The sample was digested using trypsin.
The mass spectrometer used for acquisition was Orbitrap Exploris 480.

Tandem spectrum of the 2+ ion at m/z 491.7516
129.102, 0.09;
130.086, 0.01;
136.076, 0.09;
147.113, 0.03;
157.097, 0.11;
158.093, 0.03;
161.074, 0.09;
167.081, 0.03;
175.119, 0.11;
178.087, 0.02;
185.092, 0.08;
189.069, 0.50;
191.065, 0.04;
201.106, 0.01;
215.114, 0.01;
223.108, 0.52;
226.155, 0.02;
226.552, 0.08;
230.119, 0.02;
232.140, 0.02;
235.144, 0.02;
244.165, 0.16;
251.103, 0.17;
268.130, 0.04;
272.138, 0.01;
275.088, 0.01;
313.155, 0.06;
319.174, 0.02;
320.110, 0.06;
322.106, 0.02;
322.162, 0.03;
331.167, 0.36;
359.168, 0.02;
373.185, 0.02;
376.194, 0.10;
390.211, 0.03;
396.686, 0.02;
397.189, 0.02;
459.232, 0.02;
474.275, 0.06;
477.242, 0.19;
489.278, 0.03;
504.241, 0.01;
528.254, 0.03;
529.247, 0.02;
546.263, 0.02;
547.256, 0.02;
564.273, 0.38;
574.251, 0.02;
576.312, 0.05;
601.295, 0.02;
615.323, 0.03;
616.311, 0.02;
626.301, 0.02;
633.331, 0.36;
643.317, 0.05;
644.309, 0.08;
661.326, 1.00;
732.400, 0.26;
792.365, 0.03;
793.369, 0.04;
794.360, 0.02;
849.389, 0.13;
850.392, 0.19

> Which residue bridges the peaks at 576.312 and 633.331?
The observed gap, 57.019, agrees with the residue mass of glycine (G), 57.021.

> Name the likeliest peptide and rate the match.
SYVGSVTNR
Confidence in the match: near certain

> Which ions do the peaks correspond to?
136.076 -> immonium Y, 158.093 -> y1-NH3, 175.119 -> y1, 223.108 -> a2, 251.103 -> b2, 272.138 -> y2-NH3, 373.185 -> y3-NH3, 390.211 -> y3, 489.278 -> y4, 576.312 -> y5, 615.323 -> y6-H2O, 616.311 -> y6-NH3, 633.331 -> y6, 732.400 -> y7
Probable co-eluting peptide: MGMPSTGSGR, 2+, precursor 490.72. Ions: 189.069 -> b2, 232.140 -> y2, 319.174 -> y3, 320.110 -> b3, 376.194 -> y4, 477.242 -> y5, 564.273 -> y6, 661.326 -> y7, 792.365 -> y8, 849.389 -> y9